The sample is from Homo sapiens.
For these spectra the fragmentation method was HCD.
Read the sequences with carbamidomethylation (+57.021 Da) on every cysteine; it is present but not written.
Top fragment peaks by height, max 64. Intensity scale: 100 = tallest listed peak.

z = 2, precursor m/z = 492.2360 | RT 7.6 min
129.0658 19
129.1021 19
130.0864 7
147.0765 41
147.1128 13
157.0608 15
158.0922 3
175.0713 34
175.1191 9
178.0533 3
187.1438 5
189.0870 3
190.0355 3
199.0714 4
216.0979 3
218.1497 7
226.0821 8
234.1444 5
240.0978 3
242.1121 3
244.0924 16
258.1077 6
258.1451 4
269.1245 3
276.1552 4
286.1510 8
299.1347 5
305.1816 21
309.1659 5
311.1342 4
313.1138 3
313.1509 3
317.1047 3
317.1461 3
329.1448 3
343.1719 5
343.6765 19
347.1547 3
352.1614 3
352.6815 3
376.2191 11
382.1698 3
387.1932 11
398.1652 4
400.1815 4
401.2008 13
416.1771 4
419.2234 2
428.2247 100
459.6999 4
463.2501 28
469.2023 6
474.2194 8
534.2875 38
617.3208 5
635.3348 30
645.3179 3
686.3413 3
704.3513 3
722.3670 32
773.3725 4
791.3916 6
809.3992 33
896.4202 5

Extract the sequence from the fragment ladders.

The neutral mass of the precursor (m/z 492.2360, 2+) is 982.457 Da.

y ladder from the C-terminus, baseline water + proton = 19.018:
y1 147.1128: +128.0950 = K
y2 218.1497: +71.0369 = A
y3 305.1816: +87.0319 = S
y4 376.2191: +71.0375 = A
y5 463.2501: +87.0310 = S
y6 534.2875: +71.0374 = A
y7 635.3348: +101.0473 = T
y8 722.3670: +87.0322 = S
y9 809.3992: +87.0322 = S
MH+ - last y ion: 174.07 = a gap consistent with S + S

Result: [174.07 Da]SSTASASAK, incomplete where a mass is shown.

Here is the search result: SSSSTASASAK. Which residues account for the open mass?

SS weighs 174.064, for the gap of 174.07.
Total: 982.457 Da calculated, 982.457 Da from the precursor.

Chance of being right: 0.99
Matched peaks: 129.1021 (y1-18), 130.0864 (y1-17), 147.0765 (a2), 147.1128 (y1), 157.0608 (b2-18), 175.0713 (b2), 189.0870 (int(ST)), 218.1497 (y2), 244.0924 (b3-18), 305.1816 (y3), 309.1659 (y7-18^2), 317.1461 (int(ASAS)), 347.1547 (int(SSTA)), 352.6815 (y8-18^2), 376.2191 (y4), 463.2501 (y5), 534.2875 (y6), 617.3208 (y7-18), 635.3348 (y7), 704.3513 (y8-18), 722.3670 (y8), 791.3916 (y9-18), 809.3992 (y9)